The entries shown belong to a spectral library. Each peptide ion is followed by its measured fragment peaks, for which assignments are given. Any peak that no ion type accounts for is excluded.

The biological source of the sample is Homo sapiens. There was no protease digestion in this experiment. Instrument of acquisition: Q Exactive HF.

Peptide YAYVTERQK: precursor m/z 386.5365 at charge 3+
84.045 : 15 (imm. E-18)
84.081 : 63 (imm. K-17)
102.056 : 14 (imm. E)
129.103 : 47 (y1-18)
130.087 : 11 (y1-17)
136.076 : 1000 (imm. Y)
147.113 : 16 (y1)
207.113 : 350 (a2)
235.108 : 135 (b2)
235.144 : 177 (internal-YV-28)
263.139 : 28 (internal-YV)
431.273 : 28 (y3)
462.252 : 23 (y7^2)
560.316 : 56 (y4)
643.352 : 15 (y5-18)
644.337 : 33 (y5-17)
661.363 : 406 (y5)
742.419 : 10 (y6-18)
743.407 : 18 (y6-17)
760.432 : 227 (y6)
994.531 : 23 (y8)
ID confidence: 0.99

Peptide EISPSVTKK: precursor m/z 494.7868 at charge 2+
70.066 : 175 (imm. P)
72.082 : 44 (imm. V)
84.081 : 181 (imm. K-17)
86.097 : 115 (imm. L/I)
102.055 : 52 (a1)
129.103 : 208 (y1-18)
130.087 : 69 (y1-17)
147.113 : 168 (y1)
157.098 : 76 (internal-SP-28)
185.092 : 100 (internal-SP)
215.139 : 1000 (a2)
225.123 : 98 (b2-18)
230.150 : 95 (internal-TK)
243.134 : 137 (b2)
275.208 : 98 (y2)
312.156 : 175 (b3-18)
373.725 : 65 (y7^2)
376.256 : 145 (y3)
475.325 : 64 (y4)
485.785 : 108 (precursor-18^2)
562.356 : 177 (y5)
659.410 : 798 (y6)
746.441 : 531 (y7)
ID confidence: 0.99

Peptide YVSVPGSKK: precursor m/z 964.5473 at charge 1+
136.076 : 13 (imm. Y)
242.114 : 27 (internal-PGS)
263.140 : 29 (b2)
350.172 : 31 (b3)
362.241 : 18 (y3)
370.209 : 254 (internal-PGSK)
431.231 : 42 (b4-18)
498.305 : 71 (y5-18)
516.315 : 1000 (y5)
615.384 : 61 (y6)
702.417 : 104 (y7)
818.445 : 70 (b8)
946.540 : 157 (precursor-18)
ID confidence: 0.99

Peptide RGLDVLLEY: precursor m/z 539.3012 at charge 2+
84.045 : 112 (imm. E-18)
86.097 : 1000 (imm. L/I)
102.055 : 348 (imm. E)
136.076 : 359 (imm. Y)
182.081 : 449 (y1)
293.114 : 422 (y2-18)
442.241 : 159 (b4)
541.309 : 266 (b5)
626.396 : 164 (a6)
654.393 : 618 (b6)
739.482 : 224 (a7)
767.476 : 538 (b7)
896.522 : 146 (b8)
ID confidence: 0.99